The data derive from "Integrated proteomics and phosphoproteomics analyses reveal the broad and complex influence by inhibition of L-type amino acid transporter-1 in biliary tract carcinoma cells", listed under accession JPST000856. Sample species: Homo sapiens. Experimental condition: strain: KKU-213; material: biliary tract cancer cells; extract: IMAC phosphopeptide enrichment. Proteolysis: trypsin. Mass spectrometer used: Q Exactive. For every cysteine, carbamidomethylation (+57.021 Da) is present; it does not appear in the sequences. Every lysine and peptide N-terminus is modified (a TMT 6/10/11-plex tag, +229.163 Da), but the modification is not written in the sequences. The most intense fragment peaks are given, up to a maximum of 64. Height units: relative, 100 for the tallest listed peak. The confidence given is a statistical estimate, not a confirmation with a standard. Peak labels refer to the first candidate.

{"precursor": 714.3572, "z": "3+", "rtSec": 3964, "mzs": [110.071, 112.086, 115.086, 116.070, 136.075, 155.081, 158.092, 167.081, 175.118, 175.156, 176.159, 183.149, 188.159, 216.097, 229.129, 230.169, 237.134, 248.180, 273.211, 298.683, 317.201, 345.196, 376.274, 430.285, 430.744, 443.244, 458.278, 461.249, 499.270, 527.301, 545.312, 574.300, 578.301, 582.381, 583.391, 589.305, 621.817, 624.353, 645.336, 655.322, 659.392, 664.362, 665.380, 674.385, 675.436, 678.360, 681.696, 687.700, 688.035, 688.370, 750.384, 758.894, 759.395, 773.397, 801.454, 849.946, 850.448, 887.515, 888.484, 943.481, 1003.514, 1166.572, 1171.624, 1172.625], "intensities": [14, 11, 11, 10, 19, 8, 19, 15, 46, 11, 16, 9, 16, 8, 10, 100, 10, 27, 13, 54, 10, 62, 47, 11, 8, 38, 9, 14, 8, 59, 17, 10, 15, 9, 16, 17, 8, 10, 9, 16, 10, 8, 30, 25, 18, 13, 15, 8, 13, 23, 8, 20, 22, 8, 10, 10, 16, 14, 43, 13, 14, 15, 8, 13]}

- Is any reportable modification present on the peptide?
  Yes, the peptide has phosphorylation on S3.

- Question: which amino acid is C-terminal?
  Arginine (R).

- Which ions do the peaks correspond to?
  175.118 [y1+ +R] | 461.249 [y4+ +SQA] | 589.305 [y5+ +Q] | 688.370 [y6+ +V] | 801.454 [y7+ +L] | 888.484 [y8+ +S] | 1003.514 [y9+ +D] | 1166.572 [y10+ +Y] | 758.894 [y13++ +PPR] | 345.196 [b1+ +D] | 458.278 [b2+ +L] | 158.092 [y1-NH3+] | 229.129 [y2-NH3+] | 750.384 [y13-NH3++] | 849.946 [y15-H3PO4++] | 527.301 [b3-H3PO4+] | 624.353 [b4-H3PO4+] | 578.301 [b8-H3PO4++] | 621.817 [b9-H3PO4++] | 678.360 [b10-H3PO4++] | 317.201 [a1+] | 430.285 [a2+] | 681.696 [p-H3PO4+++] | 216.097 [internal QS] | 112.086 [immonium R-NH3] | 136.075 [immonium Y] | 230.169 [whole tag] | 759.395 [y13++ M+1] | 850.448 [y15-H3PO4++ M+1]

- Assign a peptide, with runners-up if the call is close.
  DLS[+79.9663]PPRYDSLVQSQAR
Probability correct: 0.99